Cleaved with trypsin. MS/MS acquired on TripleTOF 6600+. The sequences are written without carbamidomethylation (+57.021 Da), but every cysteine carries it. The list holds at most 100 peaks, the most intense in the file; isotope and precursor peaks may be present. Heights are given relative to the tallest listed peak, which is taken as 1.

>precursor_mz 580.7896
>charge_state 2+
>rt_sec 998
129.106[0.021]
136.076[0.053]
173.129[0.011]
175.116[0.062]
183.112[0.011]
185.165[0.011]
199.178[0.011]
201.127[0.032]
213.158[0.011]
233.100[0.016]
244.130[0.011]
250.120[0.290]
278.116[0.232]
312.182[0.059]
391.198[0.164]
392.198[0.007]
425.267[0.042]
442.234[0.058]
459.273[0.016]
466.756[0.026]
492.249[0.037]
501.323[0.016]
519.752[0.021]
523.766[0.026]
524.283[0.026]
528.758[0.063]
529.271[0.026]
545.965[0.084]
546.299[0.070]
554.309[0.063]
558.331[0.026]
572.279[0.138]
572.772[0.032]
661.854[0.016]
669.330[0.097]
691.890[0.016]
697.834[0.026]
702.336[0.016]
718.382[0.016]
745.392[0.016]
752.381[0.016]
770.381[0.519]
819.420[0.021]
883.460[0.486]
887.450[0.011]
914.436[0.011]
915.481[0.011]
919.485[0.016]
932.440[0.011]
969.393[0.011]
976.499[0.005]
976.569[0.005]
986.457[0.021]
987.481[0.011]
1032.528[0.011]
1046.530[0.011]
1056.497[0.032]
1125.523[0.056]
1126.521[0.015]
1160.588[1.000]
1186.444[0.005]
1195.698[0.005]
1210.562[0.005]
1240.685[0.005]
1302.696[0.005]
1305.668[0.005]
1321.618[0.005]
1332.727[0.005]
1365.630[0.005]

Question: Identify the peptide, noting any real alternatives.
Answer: NYITDELHR
Conf.: 0.99
Other possibilities: n/a

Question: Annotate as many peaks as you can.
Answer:
- y1, 175.12
- y2, 312.18
- y3, 425.27
- y4, 554.31
- y5, 669.33
- y6, 770.38
- y7, 883.46
- y7^2, 442.23
- y8, 1046.53
- y8^2, 523.77
- b2, 278.12
- b3, 391.20
- b4, 492.25
- b8, 986.46
- y6-H2O, 752.38
- a2, 250.12
- parent-NH3^2, 572.28
- imm Y, 136.08
- b3 M+1, 392.20

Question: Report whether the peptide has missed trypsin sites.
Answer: None present.

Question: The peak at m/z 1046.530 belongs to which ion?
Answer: m/z 1046.530 represents y8, namely the last 8 residues (YITDELHR), charge 1+.

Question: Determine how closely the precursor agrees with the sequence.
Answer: Compared with the calculated m/z (580.7884), the error amounts to +2.1 ppm.